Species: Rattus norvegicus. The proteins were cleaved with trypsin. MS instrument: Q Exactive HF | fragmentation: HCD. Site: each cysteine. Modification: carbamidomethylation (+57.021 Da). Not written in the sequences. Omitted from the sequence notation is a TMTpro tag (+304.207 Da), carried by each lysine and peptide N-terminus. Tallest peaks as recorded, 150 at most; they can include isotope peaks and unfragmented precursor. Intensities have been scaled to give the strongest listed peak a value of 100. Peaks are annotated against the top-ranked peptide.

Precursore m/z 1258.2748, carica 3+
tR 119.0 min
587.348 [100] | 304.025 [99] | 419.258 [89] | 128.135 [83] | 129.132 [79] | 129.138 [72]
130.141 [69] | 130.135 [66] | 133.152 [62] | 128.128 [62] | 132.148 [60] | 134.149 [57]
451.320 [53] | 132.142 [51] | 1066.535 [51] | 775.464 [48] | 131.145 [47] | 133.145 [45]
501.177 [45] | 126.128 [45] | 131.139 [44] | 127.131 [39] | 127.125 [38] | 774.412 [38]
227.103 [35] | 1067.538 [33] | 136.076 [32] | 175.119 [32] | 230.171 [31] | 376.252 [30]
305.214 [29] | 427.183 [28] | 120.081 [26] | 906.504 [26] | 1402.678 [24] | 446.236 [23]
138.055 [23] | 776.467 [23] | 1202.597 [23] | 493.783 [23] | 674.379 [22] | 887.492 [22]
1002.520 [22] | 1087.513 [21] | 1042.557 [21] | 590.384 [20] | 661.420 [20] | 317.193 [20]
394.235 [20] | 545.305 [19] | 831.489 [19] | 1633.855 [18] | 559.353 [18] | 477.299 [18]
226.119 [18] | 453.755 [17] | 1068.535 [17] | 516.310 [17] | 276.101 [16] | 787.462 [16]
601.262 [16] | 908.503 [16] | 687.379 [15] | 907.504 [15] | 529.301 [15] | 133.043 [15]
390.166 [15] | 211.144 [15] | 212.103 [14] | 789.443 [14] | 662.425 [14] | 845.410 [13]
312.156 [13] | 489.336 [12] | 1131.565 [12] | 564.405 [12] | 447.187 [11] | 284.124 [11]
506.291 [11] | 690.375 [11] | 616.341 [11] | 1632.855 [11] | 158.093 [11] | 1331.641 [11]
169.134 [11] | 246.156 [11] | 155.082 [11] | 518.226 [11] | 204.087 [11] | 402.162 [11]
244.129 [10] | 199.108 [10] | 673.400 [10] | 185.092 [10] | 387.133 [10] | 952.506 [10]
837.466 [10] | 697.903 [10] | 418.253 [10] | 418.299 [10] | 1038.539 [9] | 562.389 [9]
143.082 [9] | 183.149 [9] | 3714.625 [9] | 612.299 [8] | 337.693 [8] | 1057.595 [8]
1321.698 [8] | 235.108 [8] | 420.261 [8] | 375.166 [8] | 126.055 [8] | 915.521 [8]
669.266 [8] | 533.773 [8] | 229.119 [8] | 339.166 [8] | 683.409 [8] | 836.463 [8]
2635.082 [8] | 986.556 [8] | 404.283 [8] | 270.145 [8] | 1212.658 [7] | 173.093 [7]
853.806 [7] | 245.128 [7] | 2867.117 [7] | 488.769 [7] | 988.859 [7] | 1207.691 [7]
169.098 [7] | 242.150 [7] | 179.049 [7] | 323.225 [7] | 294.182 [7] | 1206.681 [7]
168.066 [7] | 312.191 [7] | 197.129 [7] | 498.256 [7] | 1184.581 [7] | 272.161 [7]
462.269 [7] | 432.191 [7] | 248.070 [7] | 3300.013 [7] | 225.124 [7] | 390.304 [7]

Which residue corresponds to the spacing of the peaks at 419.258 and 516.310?
Between the peaks lies a gap of 97.052, matching proline (P), for which the residue mass is 97.053.

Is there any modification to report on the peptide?
No, there is none to report.

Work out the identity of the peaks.
587.348 -> b3, 419.258 -> b1, 128.135 -> tag reporter, 129.132 -> tag reporter, 129.138 -> tag reporter, 130.141 -> tag reporter, 130.135 -> tag reporter, 133.152 -> tag reporter, 128.128 -> tag reporter, 132.148 -> tag reporter, 134.149 -> tag reporter, 132.142 -> tag reporter, 131.145 -> tag reporter, 133.145 -> tag reporter, 501.177 -> int PCQD, 126.128 -> tag reporter, 131.139 -> tag reporter, 127.131 -> tag reporter, 127.125 -> tag reporter, 774.412 -> y8, 175.119 -> y1, 305.214 -> cleaved tag, 1402.678 -> y14, 446.236 -> y4, 1202.597 -> y12, 887.492 -> y9, 1002.520 -> y10, 1087.513 -> b7, 317.193 -> y3, 545.305 -> y5, 559.353 -> a3, 516.310 -> b2, 687.379 -> y7, 133.043 -> immonium C(cam), 1131.565 -> y11, 616.341 -> y6, 158.093 -> y1-NH3, 1331.641 -> y13, 246.156 -> y2, 402.162 -> int TGEN, 612.299 -> int PITGEN, 420.261 -> b1 iso1, 669.266 -> int PAPCQD, 242.150 -> int AAV, 294.182 -> int PIT-H2O, 312.191 -> int PIT, 498.256 -> int PITGE, 272.161 -> int ITG, 432.191 -> int LASC

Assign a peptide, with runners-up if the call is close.
NPAPCQDPITGENLASCLQAEAEDISAAVEAAR [secure, 99%]

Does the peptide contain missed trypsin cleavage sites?
It has none.

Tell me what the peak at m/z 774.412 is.
Identity of m/z 774.412: y8 - the last 8 residues (SAAVEAAR), charge 1+.